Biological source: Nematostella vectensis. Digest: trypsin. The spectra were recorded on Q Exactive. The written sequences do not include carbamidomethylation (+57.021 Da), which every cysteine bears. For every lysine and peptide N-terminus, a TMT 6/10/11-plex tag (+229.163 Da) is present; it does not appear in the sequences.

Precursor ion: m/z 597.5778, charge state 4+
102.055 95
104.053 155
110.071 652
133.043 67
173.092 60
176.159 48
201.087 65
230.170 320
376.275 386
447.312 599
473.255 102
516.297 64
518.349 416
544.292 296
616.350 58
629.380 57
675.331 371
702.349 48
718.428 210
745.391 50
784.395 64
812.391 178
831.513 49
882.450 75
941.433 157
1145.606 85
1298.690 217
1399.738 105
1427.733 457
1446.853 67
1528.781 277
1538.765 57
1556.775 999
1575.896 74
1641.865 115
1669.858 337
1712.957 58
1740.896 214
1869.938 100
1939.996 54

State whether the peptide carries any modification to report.
None to report.

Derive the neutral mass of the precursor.
2386.282 Da. Working: subtract the proton mass 1.00728 from the m/z, then multiply by 4.

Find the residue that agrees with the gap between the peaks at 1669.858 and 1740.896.
It works out to 71.038, which fits alanine (A) (residue mass 71.037).

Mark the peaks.
y(1) +K (376.28); y(2) +A (447.31); y(3) +A (518.35); y(5) +AE (718.43); y(6) +L (831.51); y(9) +KEE (1446.85); y(10) +E (1575.90); y(11) +H (1712.96); b(2) +EN (473.26); b(3) +A (544.29); b(4) +M (675.33); b(5) +H (812.39); b(6) +E (941.43); b(7) +K (1298.69); b(8) +E (1427.73); b(9) +E (1556.78); b(10) +L (1669.86); b(11) +A (1740.90); b(12) +E (1869.94); y(4)-H2O (629.38); b(9)-H2O (1538.77); a(3) (516.30); a(5) (784.40); a(8) (1399.74); a(9) (1528.78); a(10) (1641.87); internal-AE-CO (173.09); internal-AE (201.09); internal-EKE (616.35); internal-EKEE (745.39); immonium E (102.06); immonium M (104.05); immonium H (110.07); whole tag (230.17)

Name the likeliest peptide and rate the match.
ENAMHEKEELAEAAK (high)

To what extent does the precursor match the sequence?
The error is +2.1 ppm relative to the theoretical m/z of 597.5766.